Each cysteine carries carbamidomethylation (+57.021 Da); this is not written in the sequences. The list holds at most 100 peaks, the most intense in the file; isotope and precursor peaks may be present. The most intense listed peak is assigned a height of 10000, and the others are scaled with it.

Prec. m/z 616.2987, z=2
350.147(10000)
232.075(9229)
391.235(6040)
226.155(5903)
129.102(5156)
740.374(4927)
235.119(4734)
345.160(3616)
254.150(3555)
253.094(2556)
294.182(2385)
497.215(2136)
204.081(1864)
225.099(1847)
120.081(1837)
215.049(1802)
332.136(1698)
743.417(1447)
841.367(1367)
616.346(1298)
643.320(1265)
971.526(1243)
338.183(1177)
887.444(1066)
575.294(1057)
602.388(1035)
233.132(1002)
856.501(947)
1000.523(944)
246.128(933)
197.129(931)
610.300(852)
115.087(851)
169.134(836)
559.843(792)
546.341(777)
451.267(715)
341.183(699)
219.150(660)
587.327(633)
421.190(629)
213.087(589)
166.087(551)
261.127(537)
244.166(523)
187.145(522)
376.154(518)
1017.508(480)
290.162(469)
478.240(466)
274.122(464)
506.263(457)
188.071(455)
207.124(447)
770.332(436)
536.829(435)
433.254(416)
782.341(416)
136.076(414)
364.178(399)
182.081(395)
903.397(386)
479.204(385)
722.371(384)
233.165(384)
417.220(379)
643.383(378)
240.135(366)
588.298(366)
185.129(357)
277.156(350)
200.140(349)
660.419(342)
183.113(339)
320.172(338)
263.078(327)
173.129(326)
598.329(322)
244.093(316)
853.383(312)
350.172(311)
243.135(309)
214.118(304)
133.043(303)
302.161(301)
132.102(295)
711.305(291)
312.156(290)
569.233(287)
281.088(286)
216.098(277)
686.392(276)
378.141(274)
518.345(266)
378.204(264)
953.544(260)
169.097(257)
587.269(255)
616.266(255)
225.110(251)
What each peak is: y1+ +F = 166.087 | y2+ +K = 294.182 | y3+ +P = 391.235 | y4+ +D = 506.263 | y5+ +H = 643.320 | y6+ +P = 740.374 | y7+ +F = 887.444 | y8+ +L = 1000.523 | b2+ +AC = 232.075 | b3+ +L = 345.160 | b7+ = 841.367 | b7++ = 421.190 | y2-NH3+ = 277.156 | a2+ = 204.081 | int. DPK = 341.183 | int. PHD = 350.147 | int. HDPK = 478.240 | int. FPHD = 497.215 | int. PHDPK = 575.294 | imm. F = 120.081 | imm. C(cam) = 133.043
Candidate sequences:
1. ACLFPHDPKF | 99%
Modifications: only the fixed ones; Elemental formula: C58H82N14O14S; Precursor mass error: -2.2 ppm; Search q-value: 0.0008; Residues whose order the peaks leave open: A1-C2

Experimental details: Taxonomy: Caenorhabditis elegans. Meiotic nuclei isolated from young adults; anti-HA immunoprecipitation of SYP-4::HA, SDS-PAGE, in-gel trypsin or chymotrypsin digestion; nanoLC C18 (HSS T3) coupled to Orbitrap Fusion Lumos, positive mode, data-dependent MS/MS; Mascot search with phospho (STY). Recorded for this sample: strain: syp-4::ha(ie29); gfp::cosa-1(meIs8); genotype: HA-tagged SYP-4, GFP-tagged COSA-1; material: meiotic nuclei from germline; time: young adult (48 hours after L1); medium: peptone-enriched nematode growth medium with E. coli OP50; treatment: bait: anti-HA antibody (SYP-4::HA); extract: anti-HA immunoprecipitation, in-gel digestion. Enzymatic digestion was performed using chymotrypsin.